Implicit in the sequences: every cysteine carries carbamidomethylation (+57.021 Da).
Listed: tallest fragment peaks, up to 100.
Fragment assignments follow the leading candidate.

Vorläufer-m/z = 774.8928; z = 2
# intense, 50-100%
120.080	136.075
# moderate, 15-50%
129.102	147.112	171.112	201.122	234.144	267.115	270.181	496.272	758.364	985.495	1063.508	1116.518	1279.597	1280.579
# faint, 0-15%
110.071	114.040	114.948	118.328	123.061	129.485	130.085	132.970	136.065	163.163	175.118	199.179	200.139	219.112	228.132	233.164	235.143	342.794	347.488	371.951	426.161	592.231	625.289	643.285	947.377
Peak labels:
- imm(Y), 136.075
- imm(F), 120.080
- y6, 758.364
- y8, 985.495
- y1-H2O, 129.102
- b3, 270.181
- y10, 1279.597
- y2, 234.144
- b2, 171.112
- y1, 147.112
- y4, 496.272
- int. FDY, 426.161
- y1-NH3, 130.085
- int. NI, 228.132
- int. NI-CO, 200.139
Sequence: LGVYMNIFDYVSK
Certainty: secure, 99%
Alternative assignments: n/a
Modifications: none | Calculated monoisotopic mass: 1547.7694 Da | Protein match: Mitochondrial 2-oxoglutarate/malate carrier protein (MEDL_28930, A0A8S3S3E6) | Residues: 87-99 | Neutral mass: 1547.771 Da | Stretches of unproven order: L1-G2, Y4-M5, N6-I7, F8-D9, Y10-V11

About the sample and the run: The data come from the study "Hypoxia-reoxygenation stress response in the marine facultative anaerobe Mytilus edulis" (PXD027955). The analysed material came from Mytilus edulis. Recorded for this sample: material: digestive gland mitochondria; extract: phosphoprotein enrichment; treatment: normoxic control. The enzyme used for digestion was trypsin. Mass spectrometer used: Q Exactive.